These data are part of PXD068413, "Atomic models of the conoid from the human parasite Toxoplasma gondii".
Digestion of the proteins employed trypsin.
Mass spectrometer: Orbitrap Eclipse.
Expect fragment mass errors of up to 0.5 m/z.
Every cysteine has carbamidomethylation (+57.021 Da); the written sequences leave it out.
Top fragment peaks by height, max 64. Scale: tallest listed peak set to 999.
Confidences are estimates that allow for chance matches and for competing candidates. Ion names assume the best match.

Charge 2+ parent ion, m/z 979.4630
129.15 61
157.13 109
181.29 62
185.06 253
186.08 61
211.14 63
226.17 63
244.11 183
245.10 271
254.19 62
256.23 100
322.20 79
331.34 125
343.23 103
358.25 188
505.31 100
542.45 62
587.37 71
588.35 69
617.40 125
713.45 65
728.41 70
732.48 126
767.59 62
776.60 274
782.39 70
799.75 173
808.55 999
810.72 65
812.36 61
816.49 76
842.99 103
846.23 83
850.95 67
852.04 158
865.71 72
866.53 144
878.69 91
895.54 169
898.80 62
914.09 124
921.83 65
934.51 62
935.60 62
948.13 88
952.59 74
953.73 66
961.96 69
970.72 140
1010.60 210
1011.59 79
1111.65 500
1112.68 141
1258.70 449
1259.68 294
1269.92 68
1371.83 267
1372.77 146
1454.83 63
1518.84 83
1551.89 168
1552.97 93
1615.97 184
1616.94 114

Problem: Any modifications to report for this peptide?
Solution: Yes; oxidation on M6.

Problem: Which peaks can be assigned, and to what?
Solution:
* 331.34 = y3 +SPK
* 617.40 = y6 +NTA
* 732.48 = y7 +D
* 895.54 = y8 +Y
* 1010.60 = y9 +D
* 1111.65 = y10 +T
* 1258.70 = y11 +F
* 1371.83 = y12 +L
* 1518.84 = y13 +M[Oxidation]
* 1615.97 = y14 +P
* 808.55 = y14(2+)
* 852.04 = y15(2+) +S
* 256.23 = b3 +LAA
* 343.23 = b4 +S
* 587.37 = b6 +PM[Oxidation]
* 129.15 = y1-H2O
* 842.99 = y15-H2O(2+)
* 878.69 = y16-H2O(2+)
* 914.09 = y17-H2O(2+)
* 157.13 = a2
* 970.72 = parent-H2O(2+)
* 1011.59 = y9+i
* 1112.68 = y10+i
* 1259.68 = y11+i
* 1372.77 = y12+i
* 1616.94 = y14+i

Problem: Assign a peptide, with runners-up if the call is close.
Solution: LAASPM[Oxidation]LFTDYDNTASPK (near certain)